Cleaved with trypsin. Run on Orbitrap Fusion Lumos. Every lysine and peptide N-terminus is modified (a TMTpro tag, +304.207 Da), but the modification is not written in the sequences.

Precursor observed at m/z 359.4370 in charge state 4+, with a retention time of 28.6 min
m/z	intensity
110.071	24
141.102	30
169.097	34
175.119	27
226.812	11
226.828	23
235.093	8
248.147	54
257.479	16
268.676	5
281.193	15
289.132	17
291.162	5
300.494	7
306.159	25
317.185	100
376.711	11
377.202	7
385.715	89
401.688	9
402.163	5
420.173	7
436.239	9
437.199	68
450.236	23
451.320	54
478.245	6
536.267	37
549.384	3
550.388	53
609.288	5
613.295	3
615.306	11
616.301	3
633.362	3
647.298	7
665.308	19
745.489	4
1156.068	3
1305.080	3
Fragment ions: 175.119 = y1 +R; 306.159 = y2 +M; 437.199 = y3 +M; 536.267 = y4 +V; 665.308 = y5 +E; 401.688 = y6^2 +H; 633.362 = b3 +RGN[Deamidated]; 317.185 = b3^2; 385.715 = b4^2 +H; 257.479 = b4^3; 450.236 = b5^2 +E; 300.494 = b5^3; 289.132 = y2-17; 420.173 = y3-17; 647.298 = y5-18; 376.711 = b4-18^2; 110.071 = imm(H)
Sequence: RGN[Deamidated]HEVMMR, high, 95%
PTMs: deamidation on N3 | Calculated mass: 1433.7192 Da | Error: -0.2 ppm | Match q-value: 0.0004